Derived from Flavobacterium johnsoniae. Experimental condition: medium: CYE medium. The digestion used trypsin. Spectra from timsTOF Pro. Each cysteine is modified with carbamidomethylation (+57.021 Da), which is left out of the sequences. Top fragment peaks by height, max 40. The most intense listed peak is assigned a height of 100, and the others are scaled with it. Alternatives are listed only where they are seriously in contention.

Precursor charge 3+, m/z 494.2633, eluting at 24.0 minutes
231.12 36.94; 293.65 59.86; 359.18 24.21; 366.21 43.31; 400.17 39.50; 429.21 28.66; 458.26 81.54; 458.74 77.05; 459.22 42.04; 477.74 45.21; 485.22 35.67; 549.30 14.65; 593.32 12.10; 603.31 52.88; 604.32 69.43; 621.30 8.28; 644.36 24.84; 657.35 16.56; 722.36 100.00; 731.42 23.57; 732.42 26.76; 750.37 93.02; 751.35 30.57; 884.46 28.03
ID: RMAVYEKPEMVK
Chance of being right: 90%
Mods: none
Formula: C65H109N17O18S2
Precursor mass error: +6.9 ppm
Share of listed intensity explained: 37%
Cleavages seen: 4 of 11
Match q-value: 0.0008
Protein: Protein involved in polysaccharide export, contains SLBB domain of the beta-grasp fold (SAMN05444388_103343, A0A1M5L632)
Ion assignments:
231.12 36.94 none; 293.65 59.86 y5-NH3^2; 359.18 24.21 b3; 366.21 43.31 y6^2; 400.17 39.50 none; 429.21 28.66 none; 458.26 81.54 b4; 458.74 77.05 none; 459.22 42.04 none; 477.74 45.21 none; 485.22 35.67 none; 549.30 14.65 none; 593.32 12.10 none; 603.31 52.88 y5; 604.32 69.43 none; 621.30 8.28 none; 644.36 24.84 none; 657.35 16.56 none; 722.36 100.00 none; 731.42 23.57 y6; 732.42 26.76 none; 750.37 93.02 b6; 751.35 30.57 none; 884.46 28.03 none